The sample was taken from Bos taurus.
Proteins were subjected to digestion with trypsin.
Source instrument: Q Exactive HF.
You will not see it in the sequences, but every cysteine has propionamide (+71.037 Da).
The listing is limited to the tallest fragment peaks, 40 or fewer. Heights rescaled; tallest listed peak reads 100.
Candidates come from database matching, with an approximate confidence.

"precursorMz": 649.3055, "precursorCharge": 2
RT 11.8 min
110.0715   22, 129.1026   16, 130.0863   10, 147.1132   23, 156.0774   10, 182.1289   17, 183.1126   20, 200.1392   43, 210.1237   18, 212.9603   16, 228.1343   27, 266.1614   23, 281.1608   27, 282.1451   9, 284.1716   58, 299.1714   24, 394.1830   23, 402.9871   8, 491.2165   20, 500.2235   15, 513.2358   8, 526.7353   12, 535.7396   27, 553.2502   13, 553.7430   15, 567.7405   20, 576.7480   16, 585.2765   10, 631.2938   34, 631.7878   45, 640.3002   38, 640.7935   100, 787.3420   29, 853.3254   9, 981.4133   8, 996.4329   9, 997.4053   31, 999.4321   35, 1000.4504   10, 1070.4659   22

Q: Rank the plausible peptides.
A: QVAPDHHNDHK
Est. probability: 0.99

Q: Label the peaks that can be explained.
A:
y1 147.1132
y2 284.1716
y4 513.2358
y6²⁺ 394.1830
y8 999.4321
y8²⁺ 500.2235
y9 1070.4659
y9²⁺ 535.7396
y10²⁺ 585.2765
b2 228.1343
b3 299.1714
y1-H2O 129.1026
y1-NH3 130.0863
y2-H2O 266.1614
y8-H2O²⁺ 491.2165
y9-H2O²⁺ 526.7353
b2-H2O 210.1237
b3-H2O 281.1608
b3-NH3 282.1451
b9-H2O 996.4329
b9-NH3 997.4053
b10-NH3²⁺ 567.7405
a2 200.1392
precursor-H2O²⁺ 640.3002
precursor-NH3²⁺ 640.7935
imm H 110.0715

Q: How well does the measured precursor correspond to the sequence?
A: By calculation the m/z is 649.3052, which means an error of +0.4 ppm.

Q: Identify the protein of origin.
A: Cytoplasmic aconitate hydratase (ACO1, Q0VCU1), residues 403 to 413.